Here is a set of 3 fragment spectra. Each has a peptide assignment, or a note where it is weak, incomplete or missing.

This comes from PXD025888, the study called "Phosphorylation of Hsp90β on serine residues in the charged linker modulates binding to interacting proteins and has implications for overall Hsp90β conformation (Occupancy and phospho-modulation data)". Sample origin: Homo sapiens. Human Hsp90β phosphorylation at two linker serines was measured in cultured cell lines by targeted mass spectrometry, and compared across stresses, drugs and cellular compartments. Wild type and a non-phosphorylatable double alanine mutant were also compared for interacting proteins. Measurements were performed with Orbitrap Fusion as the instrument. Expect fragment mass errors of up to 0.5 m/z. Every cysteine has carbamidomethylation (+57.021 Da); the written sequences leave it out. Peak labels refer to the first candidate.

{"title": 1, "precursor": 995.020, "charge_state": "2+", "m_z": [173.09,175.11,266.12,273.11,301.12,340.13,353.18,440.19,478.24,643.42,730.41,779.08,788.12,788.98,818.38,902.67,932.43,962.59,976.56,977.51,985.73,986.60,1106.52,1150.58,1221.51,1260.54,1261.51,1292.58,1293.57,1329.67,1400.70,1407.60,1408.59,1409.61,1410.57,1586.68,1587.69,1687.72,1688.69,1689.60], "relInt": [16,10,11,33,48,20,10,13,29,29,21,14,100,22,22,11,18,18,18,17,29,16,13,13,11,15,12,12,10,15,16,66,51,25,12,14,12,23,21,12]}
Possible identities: no peptide assigned

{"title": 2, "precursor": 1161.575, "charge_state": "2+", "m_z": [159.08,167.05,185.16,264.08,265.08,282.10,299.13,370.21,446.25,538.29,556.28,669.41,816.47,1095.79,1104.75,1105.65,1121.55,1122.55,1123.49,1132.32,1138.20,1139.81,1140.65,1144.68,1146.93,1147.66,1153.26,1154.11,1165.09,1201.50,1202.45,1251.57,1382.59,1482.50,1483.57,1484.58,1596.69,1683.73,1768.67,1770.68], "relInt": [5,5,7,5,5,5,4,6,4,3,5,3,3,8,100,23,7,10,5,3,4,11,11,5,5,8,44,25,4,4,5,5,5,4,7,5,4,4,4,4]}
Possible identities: none found

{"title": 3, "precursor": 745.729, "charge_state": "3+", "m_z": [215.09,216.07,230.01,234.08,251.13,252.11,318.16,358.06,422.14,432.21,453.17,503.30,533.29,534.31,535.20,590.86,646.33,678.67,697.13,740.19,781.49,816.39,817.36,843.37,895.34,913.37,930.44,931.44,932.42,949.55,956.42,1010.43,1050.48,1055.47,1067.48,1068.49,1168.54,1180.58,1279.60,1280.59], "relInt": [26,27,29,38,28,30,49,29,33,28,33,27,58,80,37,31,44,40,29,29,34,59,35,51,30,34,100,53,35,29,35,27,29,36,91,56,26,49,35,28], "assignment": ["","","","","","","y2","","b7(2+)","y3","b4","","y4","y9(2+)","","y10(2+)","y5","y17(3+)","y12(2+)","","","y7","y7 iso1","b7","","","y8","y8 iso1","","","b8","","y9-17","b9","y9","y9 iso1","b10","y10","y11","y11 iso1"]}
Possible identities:
1) SDK(+8)NNEFIVIHNGIITNYK(+8) (confident)